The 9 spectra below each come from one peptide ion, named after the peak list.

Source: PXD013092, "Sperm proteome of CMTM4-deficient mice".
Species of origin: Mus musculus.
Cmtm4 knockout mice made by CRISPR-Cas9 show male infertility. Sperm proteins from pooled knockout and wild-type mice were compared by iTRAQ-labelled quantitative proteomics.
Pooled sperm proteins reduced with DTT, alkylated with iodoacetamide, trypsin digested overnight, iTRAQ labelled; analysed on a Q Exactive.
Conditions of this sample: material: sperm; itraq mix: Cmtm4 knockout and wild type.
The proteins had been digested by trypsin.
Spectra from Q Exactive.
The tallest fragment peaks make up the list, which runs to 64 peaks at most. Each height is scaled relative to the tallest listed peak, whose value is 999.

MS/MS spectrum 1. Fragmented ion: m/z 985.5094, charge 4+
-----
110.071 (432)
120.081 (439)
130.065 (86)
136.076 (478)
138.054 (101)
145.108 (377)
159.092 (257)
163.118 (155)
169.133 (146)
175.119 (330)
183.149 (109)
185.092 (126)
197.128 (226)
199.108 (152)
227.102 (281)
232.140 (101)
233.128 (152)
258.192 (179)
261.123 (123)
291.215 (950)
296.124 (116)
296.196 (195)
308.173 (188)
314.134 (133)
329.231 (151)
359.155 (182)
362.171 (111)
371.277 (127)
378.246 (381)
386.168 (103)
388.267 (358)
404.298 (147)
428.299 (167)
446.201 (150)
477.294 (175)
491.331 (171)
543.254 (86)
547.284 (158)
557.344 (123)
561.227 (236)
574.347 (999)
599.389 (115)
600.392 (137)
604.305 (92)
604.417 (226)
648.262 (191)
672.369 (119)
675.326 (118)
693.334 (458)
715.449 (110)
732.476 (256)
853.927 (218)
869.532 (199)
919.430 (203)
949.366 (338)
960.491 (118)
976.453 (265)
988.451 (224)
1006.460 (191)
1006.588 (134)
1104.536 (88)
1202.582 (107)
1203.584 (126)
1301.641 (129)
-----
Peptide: (+144.10)-YPSSNPESPVVILYSEIGHEEFSNIHHQLISK(+144.10) (0.90)
Formula: C173[13C]6H272N44[15N]2O54
Matched intensity: 47%
Backbone bonds with an ion: 14 of 31
Neutral mass: 3938.008 Da
Fragment matches: 291.215: y1 | 378.246: y2 | 491.331: y3 | 604.417: y4 | 732.476: y5 | 869.532: y6 | 1006.588: y7 | 960.491: y15²⁺ | 308.173: b1 | 693.334: b5 | 919.430: b7 | 1006.460: b8 | 1202.582: b10 | 1301.641: b11 | 715.449: y5-NH3 | 675.326: b5-H2O | 988.451: b8-H2O | 296.124: int(PES-H2O) | 296.196: int(PVV) | 314.134: int(PES) | 386.168: int(PSSN) | 110.071: imm. H | 120.081: imm. F | 136.076: imm. Y | 145.108: whole tag | 1203.584: b10+i

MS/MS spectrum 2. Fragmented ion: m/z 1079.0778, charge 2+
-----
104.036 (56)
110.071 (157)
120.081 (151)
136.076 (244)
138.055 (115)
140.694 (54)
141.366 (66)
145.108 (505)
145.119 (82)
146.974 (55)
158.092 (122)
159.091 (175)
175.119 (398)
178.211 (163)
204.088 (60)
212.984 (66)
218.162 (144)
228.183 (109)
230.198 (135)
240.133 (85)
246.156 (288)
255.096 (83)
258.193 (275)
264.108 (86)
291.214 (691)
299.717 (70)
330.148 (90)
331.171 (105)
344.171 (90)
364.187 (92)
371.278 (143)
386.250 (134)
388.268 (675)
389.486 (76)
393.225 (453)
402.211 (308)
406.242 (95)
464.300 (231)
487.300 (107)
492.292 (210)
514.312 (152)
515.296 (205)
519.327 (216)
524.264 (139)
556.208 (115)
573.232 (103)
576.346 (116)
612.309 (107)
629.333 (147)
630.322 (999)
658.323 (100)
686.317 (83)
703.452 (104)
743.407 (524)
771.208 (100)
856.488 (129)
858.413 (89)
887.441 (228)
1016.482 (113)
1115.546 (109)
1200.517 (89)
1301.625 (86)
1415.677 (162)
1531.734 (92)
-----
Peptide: (+144.10)-TFVPMTENIYNAIIDK(+144.10) (0.90)
Formula: C93[13C]6H157N21[15N]2O28S
Matched intensity: 31%
Backbone bonds with an ion: 7 of 15
Neutral mass: 2156.141 Da
Fragment matches: 291.214: y1 | 406.242: y2 | 519.327: y3 | 703.452: y5 | 246.156: b1 | 393.225: b2 | 492.292: b3 | 218.162: a1 | 464.300: a3 | 330.148: int(PMT) | 573.232: int(PMTEN) | 686.317: int(PMTENI) | 120.081: imm. F | 136.076: imm. Y | 145.108: whole tag

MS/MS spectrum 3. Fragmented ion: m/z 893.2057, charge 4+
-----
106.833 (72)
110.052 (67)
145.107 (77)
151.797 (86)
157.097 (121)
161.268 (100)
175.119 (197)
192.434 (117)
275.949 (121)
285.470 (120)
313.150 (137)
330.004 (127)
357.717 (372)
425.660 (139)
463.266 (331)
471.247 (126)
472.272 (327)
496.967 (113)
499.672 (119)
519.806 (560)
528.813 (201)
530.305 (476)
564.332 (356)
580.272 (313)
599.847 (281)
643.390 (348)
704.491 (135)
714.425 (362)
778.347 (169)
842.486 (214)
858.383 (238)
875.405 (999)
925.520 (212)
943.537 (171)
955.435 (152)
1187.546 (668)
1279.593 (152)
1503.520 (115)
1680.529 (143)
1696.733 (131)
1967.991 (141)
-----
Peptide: (+144.10)-SVAGALAQTLAAAAASVSTPGPSSATPSQPPATC(+57.02)SSR (0.90)
Formula: C146[13C]3H249N44[15N]O54S
Matched intensity: 45%
Backbone bonds with an ion: 9 of 36
Neutral mass: 3568.794 Da
Fragment matches: 175.119: y1 | 778.347: y7 | 875.405: y8 | 1187.546: y11 | 530.305: b5 | 643.390: b6 | 714.425: b7 | 842.486: b8 | 943.537: b9 | 858.383: y8-NH3 | 925.520: b9-H2O | 313.150: int(PSQ)

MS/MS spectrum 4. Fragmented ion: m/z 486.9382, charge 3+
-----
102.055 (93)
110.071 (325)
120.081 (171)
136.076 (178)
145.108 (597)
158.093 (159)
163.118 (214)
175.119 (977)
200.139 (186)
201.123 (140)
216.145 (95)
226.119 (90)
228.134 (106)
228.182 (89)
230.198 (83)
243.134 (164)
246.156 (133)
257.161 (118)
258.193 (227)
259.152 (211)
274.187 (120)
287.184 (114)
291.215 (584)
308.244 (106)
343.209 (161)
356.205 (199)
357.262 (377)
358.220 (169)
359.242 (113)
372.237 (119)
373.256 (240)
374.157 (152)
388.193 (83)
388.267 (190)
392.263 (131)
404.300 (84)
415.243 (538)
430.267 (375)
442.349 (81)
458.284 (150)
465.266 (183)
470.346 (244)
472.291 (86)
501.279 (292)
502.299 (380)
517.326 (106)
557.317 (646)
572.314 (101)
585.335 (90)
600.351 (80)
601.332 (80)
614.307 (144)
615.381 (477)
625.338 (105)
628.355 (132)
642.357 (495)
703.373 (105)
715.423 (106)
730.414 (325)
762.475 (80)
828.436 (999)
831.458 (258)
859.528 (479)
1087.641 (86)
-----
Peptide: (+144.10)-AAAGAAATDLEVVR (0.99)
Formula: C59[13C]3H107N18[15N]O21
Matched intensity: 37%
Backbone bonds with an ion: 12 of 13
Neutral mass: 1457.793 Da
Fragment matches: 175.119: y1 | 274.187: y2 | 373.256: y3 | 502.299: y4 | 615.381: y5 | 730.414: y6 | 831.458: y7 | 216.145: b1 | 287.184: b2 | 358.220: b3 | 415.243: b4 | 557.317: b6 | 628.355: b7 | 158.093: y1-NH3 | 257.161: y2-NH3 | 102.055: imm. E | 145.108: whole tag

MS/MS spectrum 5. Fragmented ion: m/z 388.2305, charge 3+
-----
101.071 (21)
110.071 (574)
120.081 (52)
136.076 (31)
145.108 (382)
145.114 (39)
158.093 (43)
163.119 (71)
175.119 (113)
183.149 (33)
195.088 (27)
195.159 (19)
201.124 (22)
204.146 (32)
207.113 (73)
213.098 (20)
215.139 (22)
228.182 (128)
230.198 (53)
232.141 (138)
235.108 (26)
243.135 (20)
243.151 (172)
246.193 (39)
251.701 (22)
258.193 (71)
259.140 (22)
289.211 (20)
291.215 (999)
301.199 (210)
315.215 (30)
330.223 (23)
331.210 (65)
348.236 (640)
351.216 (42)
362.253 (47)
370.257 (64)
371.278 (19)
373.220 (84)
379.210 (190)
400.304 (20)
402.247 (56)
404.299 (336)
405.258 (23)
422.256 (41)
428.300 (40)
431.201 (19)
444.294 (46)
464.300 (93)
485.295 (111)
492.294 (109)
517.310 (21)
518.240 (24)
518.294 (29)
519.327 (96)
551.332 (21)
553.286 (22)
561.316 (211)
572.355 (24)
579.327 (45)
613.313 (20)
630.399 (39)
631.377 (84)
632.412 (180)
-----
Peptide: (+144.10)-SFLSVHGK(+144.10) (0.99)
Formula: C48[13C]6H87N13[15N]2O13
Matched intensity: 62%
Backbone bonds with an ion: 7 of 7
Neutral mass: 1161.670 Da
Fragment matches: 291.215: y1 | 348.236: y2 | 485.295: y3 | 243.151: y3²⁺ | 232.141: b1 | 379.210: b2 | 492.294: b3 | 579.327: b4 | 330.223: y2-H2O | 331.210: y2-NH3 | 561.316: b4-H2O | 204.146: a1 | 351.216: a2 | 464.300: a3 | 551.332: a4 | 195.088: int(HG) | 201.124: int(LS) | 110.071: imm. H | 120.081: imm. F | 145.108: whole tag

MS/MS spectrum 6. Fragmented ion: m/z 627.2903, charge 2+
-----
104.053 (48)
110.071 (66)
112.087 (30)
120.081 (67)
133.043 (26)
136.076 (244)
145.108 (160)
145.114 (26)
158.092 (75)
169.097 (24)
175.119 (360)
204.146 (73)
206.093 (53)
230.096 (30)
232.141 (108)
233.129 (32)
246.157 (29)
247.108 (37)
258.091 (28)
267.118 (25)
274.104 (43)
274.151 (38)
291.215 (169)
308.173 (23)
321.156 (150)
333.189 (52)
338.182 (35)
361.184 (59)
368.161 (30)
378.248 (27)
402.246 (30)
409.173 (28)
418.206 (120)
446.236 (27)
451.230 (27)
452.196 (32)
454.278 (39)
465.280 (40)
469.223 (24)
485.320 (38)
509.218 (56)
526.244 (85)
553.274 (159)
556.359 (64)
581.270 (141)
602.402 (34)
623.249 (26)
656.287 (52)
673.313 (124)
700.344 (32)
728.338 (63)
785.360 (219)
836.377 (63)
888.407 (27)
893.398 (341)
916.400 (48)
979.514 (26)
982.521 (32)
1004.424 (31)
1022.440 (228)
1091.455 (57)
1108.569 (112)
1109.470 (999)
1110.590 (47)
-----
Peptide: (+144.10)-SEGYFGMYR (0.99)
Formula: C54[13C]3H80N13[15N]O16S
Matched intensity: 59%
Backbone bonds with an ion: 8 of 8
Neutral mass: 1252.566 Da
Fragment matches: 175.119: y1 | 338.182: y2 | 469.223: y3 | 526.244: y4 | 673.313: y5 | 836.377: y6 | 893.398: y7 | 1022.440: y8 | 232.141: b1 | 361.184: b2 | 418.206: b3 | 581.270: b4 | 728.338: b5 | 785.360: b6 | 916.400: b7 | 158.092: y1-NH3 | 321.156: y2-NH3 | 452.196: y3-NH3 | 509.218: y4-NH3 | 656.287: y5-NH3 | 1004.424: y8-H2O | 204.146: a1 | 333.189: a2 | 553.274: a4 | 700.344: a5 | 888.407: a7 | 368.161: int(GYF) | 104.053: imm. M | 112.087: imm. R-NH3 | 120.081: imm. F | 136.076: imm. Y | 145.108: whole tag

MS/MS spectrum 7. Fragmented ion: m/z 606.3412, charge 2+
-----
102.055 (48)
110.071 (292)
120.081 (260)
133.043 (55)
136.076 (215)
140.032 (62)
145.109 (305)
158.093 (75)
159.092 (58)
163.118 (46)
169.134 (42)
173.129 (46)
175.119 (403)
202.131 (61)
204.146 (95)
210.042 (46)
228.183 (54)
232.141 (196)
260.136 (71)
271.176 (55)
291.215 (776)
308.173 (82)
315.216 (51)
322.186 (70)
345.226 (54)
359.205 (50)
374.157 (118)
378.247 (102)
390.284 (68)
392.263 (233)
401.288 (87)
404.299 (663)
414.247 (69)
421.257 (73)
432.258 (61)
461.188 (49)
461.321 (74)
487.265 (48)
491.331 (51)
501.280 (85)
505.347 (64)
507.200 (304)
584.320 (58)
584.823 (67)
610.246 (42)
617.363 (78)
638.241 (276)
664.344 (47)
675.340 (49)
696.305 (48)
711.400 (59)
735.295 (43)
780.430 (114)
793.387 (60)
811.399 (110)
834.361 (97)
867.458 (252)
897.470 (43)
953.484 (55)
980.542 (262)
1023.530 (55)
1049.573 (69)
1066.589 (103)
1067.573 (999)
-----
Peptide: (+144.10)-SLSYSEILR (0.99)
Formula: C51[13C]3H90N13[15N]O17
Matched intensity: 30%
Backbone bonds with an ion: 6 of 8
Neutral mass: 1210.668 Da
Fragment matches: 175.119: y1 | 401.288: y3 | 617.363: y5 | 780.430: y6 | 867.458: y7 | 980.542: y8 | 232.141: b1 | 345.226: b2 | 432.258: b3 | 811.399: b6 | 158.093: y1-NH3 | 271.176: y2-NH3 | 414.247: b3-H2O | 664.344: b5-H2O | 793.387: b6-H2O | 204.146: a1 | 102.055: imm. E | 136.076: imm. Y | 145.109: whole tag

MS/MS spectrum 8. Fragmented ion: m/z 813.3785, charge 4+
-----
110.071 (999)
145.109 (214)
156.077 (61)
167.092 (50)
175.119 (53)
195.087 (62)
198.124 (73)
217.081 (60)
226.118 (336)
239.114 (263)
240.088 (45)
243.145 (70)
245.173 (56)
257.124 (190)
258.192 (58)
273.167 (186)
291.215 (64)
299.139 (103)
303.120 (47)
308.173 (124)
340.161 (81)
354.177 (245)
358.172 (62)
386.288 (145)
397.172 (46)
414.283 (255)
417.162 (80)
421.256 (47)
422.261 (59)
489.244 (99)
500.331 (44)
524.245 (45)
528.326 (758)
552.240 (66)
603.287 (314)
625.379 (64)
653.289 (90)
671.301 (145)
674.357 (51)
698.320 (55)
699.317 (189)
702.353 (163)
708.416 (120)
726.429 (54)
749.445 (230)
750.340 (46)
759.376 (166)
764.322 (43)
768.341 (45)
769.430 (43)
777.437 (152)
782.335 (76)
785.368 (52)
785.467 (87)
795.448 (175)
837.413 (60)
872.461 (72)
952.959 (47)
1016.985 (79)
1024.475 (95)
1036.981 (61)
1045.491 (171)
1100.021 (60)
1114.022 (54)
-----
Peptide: (+144.10)-QSENVGLSSELNRDTEEGHPQQPSETHT (0.90)
Formula: C129[13C]3H208N41[15N]O54
Matched intensity: 58%
Backbone bonds with an ion: 13 of 27
Neutral mass: 3249.485 Da
Fragment matches: 257.124: y2 | 358.172: y3 | 671.301: y6 | 1024.475: y9 | 273.167: b1 | 489.244: b3 | 603.287: b4 | 702.353: b5 | 759.376: b6 | 872.461: b7 | 837.413: b14²⁺ | 1016.985: b17²⁺ | 1045.491: b18²⁺ | 1114.022: b19²⁺ | 239.114: y2-H2O | 340.161: y3-H2O | 653.289: y6-H2O | 782.335: y7-NH3 | 1036.981: b18-NH3²⁺ | 245.173: a1 | 674.357: a5 | 167.092: int(GH-CO) | 195.087: int(GH) | 198.124: int(PQ-CO) | 217.081: int(SE) | 226.118: int(PQ) | 354.177: int(PQQ) | 417.162: int(TEEG) | 552.240: int(PSETH) | 110.071: imm. H | 145.109: whole tag

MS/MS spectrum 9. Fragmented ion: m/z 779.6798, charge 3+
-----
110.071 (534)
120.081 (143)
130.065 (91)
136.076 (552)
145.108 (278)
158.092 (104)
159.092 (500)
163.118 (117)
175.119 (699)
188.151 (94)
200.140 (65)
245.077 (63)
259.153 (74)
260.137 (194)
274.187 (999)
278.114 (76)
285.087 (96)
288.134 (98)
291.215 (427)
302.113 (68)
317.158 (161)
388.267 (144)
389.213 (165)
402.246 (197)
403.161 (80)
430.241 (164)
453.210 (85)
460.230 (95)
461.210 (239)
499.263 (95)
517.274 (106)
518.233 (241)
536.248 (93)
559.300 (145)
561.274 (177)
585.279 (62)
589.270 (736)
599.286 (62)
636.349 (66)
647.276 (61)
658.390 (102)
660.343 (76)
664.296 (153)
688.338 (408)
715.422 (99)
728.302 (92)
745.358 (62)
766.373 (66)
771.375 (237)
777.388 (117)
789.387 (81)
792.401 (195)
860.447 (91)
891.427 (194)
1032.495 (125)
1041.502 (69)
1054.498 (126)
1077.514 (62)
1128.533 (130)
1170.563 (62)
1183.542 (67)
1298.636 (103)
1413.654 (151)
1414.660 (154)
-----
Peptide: (+144.10)-NSDGAVTWDEYNIQM(+15.99)YDR (0.99)
Formula: C97[13C]3H145N26[15N]O36S
Matched intensity: 46%
Backbone bonds with an ion: 9 of 17
Neutral mass: 2336.018 Da
Fragment matches: 175.119: y1 | 453.210: y3 | 728.302: y5 | 259.153: b1 | 461.210: b3 | 518.233: b4 | 589.270: b5 | 688.338: b6 | 789.387: b7 | 158.092: y1-NH3 | 536.248: y4-CH4SO | 777.388: y6-CH4SO | 891.427: y7-CH4SO | 1054.498: y8-CH4SO | 1183.542: y9-CH4SO | 771.375: b7-H2O | 561.274: a5 | 660.343: a6 | 403.161: int(TWD) | 136.076: imm. Y | 159.092: imm. W | 145.108: whole tag